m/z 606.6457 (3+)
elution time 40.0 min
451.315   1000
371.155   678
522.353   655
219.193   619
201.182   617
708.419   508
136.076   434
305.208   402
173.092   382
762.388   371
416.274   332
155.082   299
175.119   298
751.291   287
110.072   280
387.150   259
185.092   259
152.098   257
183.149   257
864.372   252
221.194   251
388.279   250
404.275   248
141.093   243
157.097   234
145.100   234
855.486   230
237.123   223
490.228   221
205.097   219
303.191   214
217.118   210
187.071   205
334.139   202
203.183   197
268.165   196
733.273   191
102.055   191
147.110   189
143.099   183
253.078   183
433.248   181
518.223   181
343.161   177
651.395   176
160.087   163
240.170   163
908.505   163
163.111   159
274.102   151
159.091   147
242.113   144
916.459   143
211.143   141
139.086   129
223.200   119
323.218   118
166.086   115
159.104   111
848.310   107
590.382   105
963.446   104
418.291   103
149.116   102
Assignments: [(451.315, "y(1)"), (522.353, "y(2)"), (651.395, "y(3)"), (708.419, "y(4)"), (855.486, "y(5)"), (751.291, "b(7)"), (864.372, "b(8)"), (963.446, "b(9)"), (733.273, "b(7)-18"), (334.139, "internal-FGE"), (387.150, "internal-PSSD"), (102.055, "imm E"), (136.076, "imm Y")]
Peptide candidates:
1) NPSSDSYIVFGEAK(itraq8)	very strong
PTMs: an iTRAQ 8-plex tag on K14 | Chemical formula: C74[13C]7H124N19[15N]O27 | Monoisotopic mass: 1816.9150 Da | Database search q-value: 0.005 | Protein: Nascent polypeptide-associated complex alpha (C7M84_020412, A0A3R7LXD0) | Taxon: Penaeus vannamei | Neutral mass: 1816.915 Da | Order not fixed by the main ion series: N1-Y7

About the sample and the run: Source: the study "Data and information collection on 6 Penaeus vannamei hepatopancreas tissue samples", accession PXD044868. Sample: Penaeus vannamei. Proteolysis was carried out with trypsin. Acquisition was done on Q Exactive HF.